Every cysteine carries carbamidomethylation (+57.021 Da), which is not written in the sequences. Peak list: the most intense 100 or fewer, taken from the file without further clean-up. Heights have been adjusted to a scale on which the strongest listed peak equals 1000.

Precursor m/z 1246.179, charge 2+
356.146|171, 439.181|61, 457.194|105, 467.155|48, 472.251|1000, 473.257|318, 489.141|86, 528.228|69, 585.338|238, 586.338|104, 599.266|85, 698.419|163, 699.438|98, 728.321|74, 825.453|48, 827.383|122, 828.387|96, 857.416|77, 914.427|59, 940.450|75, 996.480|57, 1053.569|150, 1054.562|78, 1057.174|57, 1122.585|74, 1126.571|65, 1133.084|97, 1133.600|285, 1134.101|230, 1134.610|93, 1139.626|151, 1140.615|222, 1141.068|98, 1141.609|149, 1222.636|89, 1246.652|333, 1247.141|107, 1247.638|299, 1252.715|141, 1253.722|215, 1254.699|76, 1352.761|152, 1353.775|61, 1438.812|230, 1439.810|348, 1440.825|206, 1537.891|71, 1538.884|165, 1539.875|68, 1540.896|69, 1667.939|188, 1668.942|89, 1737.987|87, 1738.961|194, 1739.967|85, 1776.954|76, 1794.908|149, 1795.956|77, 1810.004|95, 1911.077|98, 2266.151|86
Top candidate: IIPEETAAEVSVISK(bio)LLPAER, weak
Observed mass: 2490.343 Da
What each peak is:
472.251	y4
1439.810	y11 M+1
473.257	y4 M+1
585.338	y5
1438.812	y11
1253.722	y9 M+1
1440.825	y11 M+2
356.146	int. PEE
698.419	y6
1352.761	b13
1139.626	y8
1053.569	b10
1252.715	y9
457.194	int. PEET
586.338	y5 M+1
1133.084	y19^2
1737.987	y14
599.266	int. PEETAA
1122.585	b11-H2O
1537.891	y12
528.228	int. PEETA
1353.775	b13 M+1
825.453	y13-NH3^2

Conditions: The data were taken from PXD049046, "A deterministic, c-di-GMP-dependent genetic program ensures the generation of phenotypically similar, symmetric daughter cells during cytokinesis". The sample originates from Myxococcus xanthus. Sample details: material: cells; treatment: biotin 100 µM and cephalexin 35 µg/ml; time: 4 h; medium: 1% CTT liquid medium; extract: streptavidin enrichment of biotinylated proteins, on-bead tryptic digest. The proteins had been digested by trypsin. The measurements used Orbitrap Exploris 480 as the mass spectrometer and HCD for fragmentation.